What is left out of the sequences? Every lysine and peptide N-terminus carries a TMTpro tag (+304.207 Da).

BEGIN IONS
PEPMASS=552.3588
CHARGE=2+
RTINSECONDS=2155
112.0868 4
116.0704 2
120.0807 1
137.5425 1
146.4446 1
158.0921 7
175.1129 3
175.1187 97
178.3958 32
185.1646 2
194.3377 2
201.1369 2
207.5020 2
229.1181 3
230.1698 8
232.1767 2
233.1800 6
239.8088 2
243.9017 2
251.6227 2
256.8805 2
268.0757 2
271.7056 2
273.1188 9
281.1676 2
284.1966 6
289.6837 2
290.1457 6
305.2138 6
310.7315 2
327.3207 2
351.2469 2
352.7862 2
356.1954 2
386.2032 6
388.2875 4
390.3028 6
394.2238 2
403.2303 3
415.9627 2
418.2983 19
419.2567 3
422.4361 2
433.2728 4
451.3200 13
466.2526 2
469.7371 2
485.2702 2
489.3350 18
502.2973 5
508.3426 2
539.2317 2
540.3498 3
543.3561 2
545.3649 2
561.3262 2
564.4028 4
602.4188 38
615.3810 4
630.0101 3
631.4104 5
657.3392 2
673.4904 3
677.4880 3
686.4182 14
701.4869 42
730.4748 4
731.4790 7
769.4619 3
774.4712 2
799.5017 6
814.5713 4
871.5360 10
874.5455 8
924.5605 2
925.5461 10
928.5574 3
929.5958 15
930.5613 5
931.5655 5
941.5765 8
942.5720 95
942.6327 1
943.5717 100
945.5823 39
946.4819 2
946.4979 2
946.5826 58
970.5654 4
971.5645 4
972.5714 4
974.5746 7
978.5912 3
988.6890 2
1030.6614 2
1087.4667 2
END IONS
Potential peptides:
* LALVIDR (very strong, 99%)
PTMs: only the fixed ones | Mass error: -0.4 ppm | Intensity explained: 37% | Bond coverage: 6 of 6 | Neutral mass: 1102.703 Da | Specificity: one end was not made by the enzyme
Assignments: 175.1187: y1, 701.4869: b4, 602.4188: b3, 418.2983: b1, 489.3350: b2, 929.5958: b6, 686.4182: y6, 273.1188: y2-NH3, 158.0921: y1-NH3, 386.2032: y3-NH3, 390.3028: a1, 284.1966: int. ALV, 305.2138: cleaved tag, 290.1457: y2, 502.2973: y4, 814.5713: b5, 615.3810: y5, 112.0868: imm(R-NH3), 673.4904: a4, 403.2303: y3, 485.2702: y4-NH3, 543.3561: prec-H2O++

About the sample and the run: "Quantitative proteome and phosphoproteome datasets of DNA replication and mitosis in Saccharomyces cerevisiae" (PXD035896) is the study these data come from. Sample source (organism): Saccharomyces cerevisiae. Recorded for this sample: strain: W303; material: cells; genotype: wild type; medium: YEPD (yeast extract, peptone, glucose); method: TMT isobaric labelling. The digestion used trypsin. MS2 fragmentation method: HCD.